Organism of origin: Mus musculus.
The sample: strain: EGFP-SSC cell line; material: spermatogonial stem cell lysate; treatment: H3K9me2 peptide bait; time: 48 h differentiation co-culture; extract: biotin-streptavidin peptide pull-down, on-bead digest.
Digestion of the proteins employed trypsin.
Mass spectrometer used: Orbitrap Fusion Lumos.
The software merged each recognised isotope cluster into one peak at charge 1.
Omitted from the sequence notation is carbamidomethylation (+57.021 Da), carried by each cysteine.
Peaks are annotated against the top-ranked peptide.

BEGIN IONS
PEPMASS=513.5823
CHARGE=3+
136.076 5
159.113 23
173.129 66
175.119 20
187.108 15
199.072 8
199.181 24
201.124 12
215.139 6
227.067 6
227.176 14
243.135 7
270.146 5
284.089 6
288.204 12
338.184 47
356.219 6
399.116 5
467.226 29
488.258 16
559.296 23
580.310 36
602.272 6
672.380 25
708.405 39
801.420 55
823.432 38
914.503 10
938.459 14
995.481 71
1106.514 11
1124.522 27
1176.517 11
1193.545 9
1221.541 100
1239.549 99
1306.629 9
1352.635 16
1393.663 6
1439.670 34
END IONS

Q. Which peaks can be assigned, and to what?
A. 1221.541 is y(10)-18; 1239.549 is y(10); 995.481 is y(8); 173.129 is SI-28 internal; 338.184 is y(2); 708.405 is y(5); 823.432 is y(6); 580.310 is y(4); 1439.670 is y(12); 467.226 is y(3); 1124.522 is y(9); 159.113 is a(2); 175.119 is y(1); 1352.635 is y(11); 187.108 is b(2); 938.459 is y(7); 201.124 is SI internal; 1106.514 is y(9)-18; 243.135 is IE internal; 215.139 is IE-28 internal; 136.076 is Imm-Y

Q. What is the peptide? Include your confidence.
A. VSIS(fo)EGDDKIEYR (prob. 90%)

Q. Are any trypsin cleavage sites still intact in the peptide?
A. 1 skipped, after K9.

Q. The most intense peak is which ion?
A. You are looking at y(10)-18 at m/z 1221.541, which corresponds to the last 10 residues (SEGDDKIEYR), charge 1+ after loss of water.